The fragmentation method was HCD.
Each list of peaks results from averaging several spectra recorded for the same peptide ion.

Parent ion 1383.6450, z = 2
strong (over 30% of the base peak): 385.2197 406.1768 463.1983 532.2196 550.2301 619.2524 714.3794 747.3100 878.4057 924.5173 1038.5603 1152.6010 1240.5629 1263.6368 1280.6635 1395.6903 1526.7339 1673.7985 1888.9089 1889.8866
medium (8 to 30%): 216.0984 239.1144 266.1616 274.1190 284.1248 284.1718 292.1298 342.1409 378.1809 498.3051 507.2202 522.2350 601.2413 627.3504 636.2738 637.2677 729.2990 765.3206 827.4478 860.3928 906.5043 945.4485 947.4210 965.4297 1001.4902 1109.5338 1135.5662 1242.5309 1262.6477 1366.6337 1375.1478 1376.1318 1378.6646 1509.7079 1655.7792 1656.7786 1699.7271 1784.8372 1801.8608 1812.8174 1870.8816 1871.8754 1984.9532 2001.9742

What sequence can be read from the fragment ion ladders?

The uncharged mass of the precursor at m/z 1383.6450 (2+) is 2765.275 Da.

y ladder from the C-terminus, baseline water + proton = 19.018:
y2 284.1718: +265.1540 = a gap (could be H + K, in either order)
y3 385.2197: +101.0479 = T
y4 498.3051: +113.0854 = L/I
y5 627.3504: +129.0453 = E
y6 714.3794: +87.0290 = S
y8 924.5173: +210.1379 = a gap (could be L/I + P, in either order)
y9 1038.5603: +114.0430 = N
y10 1152.6010: +114.0407 = N
y11 1280.6635: +128.0625 = Q
y12 1395.6903: +115.0268 = D
y13 1526.7339: +131.0436 = M
y14 1673.7985: +147.0646 = F
y15 1801.8608: +128.0623 = Q
y17 2001.9742: +200.1134 = a gap (could be L/I + S, or T + V, in either order)
Between the last y ion and the whole peptide (MH+): 764.31 = an unresolved gap

Take a proton (1.007) as the start and read the b series from the N-terminus:
b? 406.1768: +405.1695 = an unresolved gap
b? 463.1983: +57.0215 = G
b? 550.2301: +87.0318 = S
b? 637.2677: +87.0376 = S
b? 765.3206: +128.0529 = Q
b? 878.4057: +113.0851 = L/I
b? 965.4297: +87.0240 = S
b? 1240.5629: +275.1332 = a gap (could be F + Q, or K + M(+15.99), in either order)

Combined: [405.1695]GSSQLSQFMDQNN[210.1379]SELT[265.1540]. These steps give only the mass of each gap. Each L may be isoleucine.

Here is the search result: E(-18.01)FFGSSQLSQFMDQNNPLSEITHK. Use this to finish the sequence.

405.1695: E(-18.01)FF, 405.169 by calculation
210.1379: PL, 210.137 by calculation
265.1540: HK, 265.154 by calculation
The peptide's calculated mass is 2765.276 Da.

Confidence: almost certain, 99%
Annotated peaks:
216.0984 → internal SQ
239.1144 → internal TH
266.1616 → y(2)-H2O
274.1190 → internal FGS-H2O
284.1718 → y(2)
292.1298 → internal FGS
378.1809 → a(3)
385.2197 → y(3)
406.1768 → b(3)
463.1983 → b(4)
498.3051 → y(4)
522.2350 → a(5)
532.2196 → b(5)-H2O
550.2301 → b(5)
619.2524 → b(6)-H2O
627.3504 → y(5)
637.2677 → b(6)
714.3794 → y(6)
747.3100 → b(7)-H2O
765.3206 → b(7)
860.3928 → b(8)-H2O
878.4057 → b(8)
906.5043 → y(8)-H2O
924.5173 → y(8)
947.4210 → b(9)-H2O
965.4297 → b(9)
1001.4902 → y(17)++
1038.5603 → y(9)
1135.5662 → y(10)-NH3
1152.6010 → y(10)
1240.5629 → b(11)
1262.6477 → y(11)-H2O
1263.6368 → y(11)-NH3
1280.6635 → y(11)
1378.6646 → y(12)-NH3
1395.6903 → y(12)
1509.7079 → y(13)-NH3
1526.7339 → y(13)
1655.7792 → y(14)-H2O
1656.7786 → y(14)-NH3
1673.7985 → y(14)
1784.8372 → y(15)-NH3
1801.8608 → y(15)
1870.8816 → y(16)-H2O
1871.8754 → y(16)-NH3
1984.9532 → y(17)-NH3
2001.9742 → y(17)